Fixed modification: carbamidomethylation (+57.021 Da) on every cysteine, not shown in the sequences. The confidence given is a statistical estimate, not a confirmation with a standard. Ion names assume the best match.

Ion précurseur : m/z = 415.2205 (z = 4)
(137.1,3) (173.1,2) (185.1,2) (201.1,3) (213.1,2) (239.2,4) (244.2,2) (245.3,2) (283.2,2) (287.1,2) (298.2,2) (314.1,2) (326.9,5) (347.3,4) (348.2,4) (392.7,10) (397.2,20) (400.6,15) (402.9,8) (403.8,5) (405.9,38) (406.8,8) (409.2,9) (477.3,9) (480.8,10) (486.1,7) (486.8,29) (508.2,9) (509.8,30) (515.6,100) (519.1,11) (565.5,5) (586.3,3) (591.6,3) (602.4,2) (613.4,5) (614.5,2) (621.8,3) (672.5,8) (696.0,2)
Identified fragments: 477.3 (y4); 239.2 (y4(2+)); 621.8 (y10(2+)); 672.5 (y11(2+) +T); 486.8 (y12(3+) +N); 515.6 (y13(3+) +S); 201.1 (b2 +IS); 591.6 (b10(2+)); 480.8 (y12-H2O(3+)); 509.8 (y13-H2O(3+))
Likeliest peptide: ISNTER[Label:13C(6)15N(4)]LELDNAHK[Label:13C(6)15N(2)]
Confidence: 55%
Also possible: another sequence or form - 45%
Neutral mass: 1656.853 Da

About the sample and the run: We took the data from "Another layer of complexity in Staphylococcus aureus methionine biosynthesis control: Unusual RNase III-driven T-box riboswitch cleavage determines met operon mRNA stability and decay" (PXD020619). The sample under study is from Staphylococcus aureus subsp. aureus str. Newman. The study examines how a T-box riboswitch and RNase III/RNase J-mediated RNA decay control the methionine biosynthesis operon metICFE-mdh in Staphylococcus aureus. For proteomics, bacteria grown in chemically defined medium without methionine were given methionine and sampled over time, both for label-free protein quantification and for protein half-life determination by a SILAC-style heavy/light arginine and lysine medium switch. Protease for the digest: trypsin. The fragment scans are low resolution (about ±0.5 m/z).